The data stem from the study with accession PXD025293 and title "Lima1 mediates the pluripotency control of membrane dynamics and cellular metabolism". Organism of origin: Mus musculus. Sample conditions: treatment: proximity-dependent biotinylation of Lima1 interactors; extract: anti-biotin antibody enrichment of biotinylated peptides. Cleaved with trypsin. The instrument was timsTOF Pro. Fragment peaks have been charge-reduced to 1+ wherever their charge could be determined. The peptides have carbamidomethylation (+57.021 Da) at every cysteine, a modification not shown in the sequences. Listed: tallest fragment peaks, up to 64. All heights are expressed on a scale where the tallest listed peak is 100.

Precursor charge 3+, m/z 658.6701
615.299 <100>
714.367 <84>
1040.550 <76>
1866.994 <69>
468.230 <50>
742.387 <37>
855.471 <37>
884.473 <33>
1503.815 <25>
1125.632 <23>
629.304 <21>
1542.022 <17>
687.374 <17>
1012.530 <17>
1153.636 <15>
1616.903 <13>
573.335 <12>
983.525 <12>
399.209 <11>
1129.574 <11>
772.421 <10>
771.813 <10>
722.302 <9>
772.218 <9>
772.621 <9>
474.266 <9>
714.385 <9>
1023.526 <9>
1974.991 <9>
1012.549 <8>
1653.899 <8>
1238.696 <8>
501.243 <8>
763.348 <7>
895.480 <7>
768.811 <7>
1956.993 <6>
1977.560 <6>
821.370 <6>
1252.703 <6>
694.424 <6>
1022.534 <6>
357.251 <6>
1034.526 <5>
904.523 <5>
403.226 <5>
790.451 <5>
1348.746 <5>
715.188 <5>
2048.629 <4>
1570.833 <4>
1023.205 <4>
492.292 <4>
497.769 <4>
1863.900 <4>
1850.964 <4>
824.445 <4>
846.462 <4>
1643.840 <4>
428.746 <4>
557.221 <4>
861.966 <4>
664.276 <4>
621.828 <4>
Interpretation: SYLHQILQGIVFCH(ox)SR - possible, 60% or something unlisted - possible, 40%
Labelled peaks:
mz,ion
492.29,int LHQI
501.24,b4
557.22,y4-H2O
629.30,b5
722.30,y5
742.39,b6
821.37,y6
855.47,b7
983.53,b8
1012.55,a9
1022.53,b9-H2O
1023.53,b9-NH3
1040.55,b9
1125.63,a10
1153.64,b10
1252.70,b11